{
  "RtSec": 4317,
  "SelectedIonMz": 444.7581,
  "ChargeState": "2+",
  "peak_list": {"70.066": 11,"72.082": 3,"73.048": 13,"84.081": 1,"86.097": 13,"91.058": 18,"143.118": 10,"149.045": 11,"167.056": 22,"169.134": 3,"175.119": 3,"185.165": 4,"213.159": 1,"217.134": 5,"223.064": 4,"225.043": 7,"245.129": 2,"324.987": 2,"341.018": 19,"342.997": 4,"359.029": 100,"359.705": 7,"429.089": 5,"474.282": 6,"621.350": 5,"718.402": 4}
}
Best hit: GLPFWLR
Confidence: confident
Chemical formula: C45H65N11O8; Mass error: -0.1 ppm; Cleavages seen: 4 of 6; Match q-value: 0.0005; Protein: Gm1070 protein (Gm1070, Q3UWW8); Protein positions: 54-60; Order not fixed by the main ion series: G1-L2, W5-L6
Assignments:
y1	175.12
y3	474.28
y4	621.35
y5	718.40
y5++	359.71
a2	143.12
Imm-P	70.07
Imm-L/I	86.10

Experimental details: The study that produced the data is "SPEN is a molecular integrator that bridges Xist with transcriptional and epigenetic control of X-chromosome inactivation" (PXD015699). Species sampled: Mus musculus. Experimental condition: material: nuclear extract; extract: GFP-trap immunoprecipitate. Protease for the digest: trypsin. Mass spectrometer Q Exactive HF-X, fragmentation HCD.